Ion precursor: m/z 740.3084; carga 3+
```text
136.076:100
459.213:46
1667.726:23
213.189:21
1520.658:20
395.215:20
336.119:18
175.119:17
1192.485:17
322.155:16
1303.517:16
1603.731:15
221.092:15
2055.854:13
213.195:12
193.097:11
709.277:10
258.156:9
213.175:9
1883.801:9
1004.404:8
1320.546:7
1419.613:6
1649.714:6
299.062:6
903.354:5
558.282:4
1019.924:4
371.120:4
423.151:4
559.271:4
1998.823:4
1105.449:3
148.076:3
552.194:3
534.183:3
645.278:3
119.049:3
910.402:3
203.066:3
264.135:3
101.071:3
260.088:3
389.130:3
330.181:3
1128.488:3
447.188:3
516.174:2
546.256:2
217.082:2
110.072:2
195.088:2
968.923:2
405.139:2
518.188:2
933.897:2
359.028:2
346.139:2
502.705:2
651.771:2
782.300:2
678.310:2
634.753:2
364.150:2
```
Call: YGDSEFTVQSTTGHC(+47.98)VHM(+15.99)R
Conf.: 0.85
Other possibilities: another sequence or form, probability 0.15
Mods: trioxidation on C15 and oxidation on M18; Molecular formula: C90H135N27O35S2; Precursor mass error: -1.0 ppm; Share of listed intensity explained: 84%; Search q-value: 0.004; Protein match: Heterogeneous nuclear ribonucleoprotein F (HNRNPF, P52597); Protein's organism: Homo sapiens; Neutral mass: 2217.903 Da
Annotation: 175.119 = y1, 322.155 = y2, 459.213 = y3, 558.282 = y4, 709.277 = y5, 903.354 = y7, 1004.404 = y8, 502.705 = y8 2+, 1105.449 = y9, 1192.485 = y10, 1320.546 = y11, 1419.613 = y12, 1520.658 = y13, 1667.726 = y14, 1883.801 = y16, 1998.823 = y17, 2055.854 = y18, 221.092 = b2, 336.119 = b3, 423.151 = b4, 552.194 = b5, 258.156 = y2-CH4SO, 395.215 = y3-CH4SO, 645.278 = y5-CH4SO, 1128.488 = y10-CH4SO, 1303.517 = y11-NH3, 651.771 = y11-H2O 2+, 1603.731 = y14-CH4SO, 1649.714 = y14-H2O, 933.897 = y16-NH3 2+, 1019.924 = y18-NH3 2+, 405.139 = b4-H2O, 534.183 = b5-H2O, 782.300 = b7-H2O, 193.097 = a2, 195.088 = int GH, 203.066 = int DS, 217.082 = int SE, 260.088 = int GDS, 346.139 = int SEF-H2O, 364.150 = int SEF, 389.130 = int GDSE, 101.071 = imm. Q, 110.072 = imm. H, 136.076 = imm. Y

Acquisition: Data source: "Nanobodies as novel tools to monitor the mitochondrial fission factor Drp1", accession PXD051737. The sample was sourced from Homo sapiens. The proteins underwent trypsin digestion. Mass spectrometer: Q Exactive HF. Fragment m/z values are singly charged equivalents where a charge could be assigned, and as recorded otherwise.